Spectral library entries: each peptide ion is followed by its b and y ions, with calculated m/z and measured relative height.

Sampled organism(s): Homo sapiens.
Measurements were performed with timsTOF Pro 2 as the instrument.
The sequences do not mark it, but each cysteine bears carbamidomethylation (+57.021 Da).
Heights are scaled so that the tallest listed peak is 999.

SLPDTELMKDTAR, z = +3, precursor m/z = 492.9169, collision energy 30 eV
201.123 418 b2
298.176 408 b3
361.187 571 y6 2+
417.729 712 y7 2+
462.231 999 y4
482.250 264 y8 2+
532.774 500 y9 2+
590.287 659 y10 2+
590.326 382 y5
638.814 790 y11 2+
721.366 548 y6
834.450 372 y7
963.493 287 y8
1064.541 114 y9

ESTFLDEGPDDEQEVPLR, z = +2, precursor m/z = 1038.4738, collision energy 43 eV
318.130 259 b3
385.256 999 y3
465.198 510 b4
484.324 269 y4
578.282 492 b5
613.367 335 y5
693.309 506 b6
741.425 412 y6
822.352 556 b7
870.468 349 y7
879.373 500 b8
976.426 217 b9
985.495 419 y8
1197.575 328 y10
1254.596 307 y11
1383.639 119 y12
1498.666 346 y13
1691.692 168 b15

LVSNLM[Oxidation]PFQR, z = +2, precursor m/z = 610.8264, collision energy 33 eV
303.178 441 y2
414.235 511 b4
450.246 279 y3
527.319 473 b5
547.299 999 y4
674.354 429 b6
694.334 564 y5
807.418 385 y6
921.461 417 y7
1008.493 708 y8
1107.562 109 y9

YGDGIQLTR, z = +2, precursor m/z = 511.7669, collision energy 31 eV
221.092 121 b2
336.119 615 b3
389.251 369 y3
517.309 999 y4
630.393 445 y5
687.415 433 y6
802.442 306 y7
859.463 454 y8

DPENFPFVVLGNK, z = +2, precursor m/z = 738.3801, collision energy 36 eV
261.156 549 y2
318.177 657 y3
342.130 398 b3
431.261 724 y4
456.173 557 b4
530.330 470 y5
603.241 999 b5
629.398 501 y6
776.466 374 y7
873.519 776 y8
946.430 295 b8
1020.588 219 y9
1045.499 251 b9
1134.631 378 y10
1158.583 40 b10

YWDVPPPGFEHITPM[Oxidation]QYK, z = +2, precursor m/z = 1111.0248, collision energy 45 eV
350.150 324 b2
465.177 999 b3
564.245 480 b4
661.298 371 b5
682.323 181 y5
758.351 282 b6
783.371 165 y6
896.455 290 y7
1438.679 229 b12
1463.699 310 y12
1657.804 59 y14

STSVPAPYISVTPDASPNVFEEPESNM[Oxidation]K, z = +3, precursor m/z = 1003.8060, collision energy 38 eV
721.319 540 y6
850.361 506 y7
903.896 945 y16 2+
916.477 831 b9
979.404 999 y8
1003.509 743 b10
1047.470 709 y19 2+
1102.578 479 b11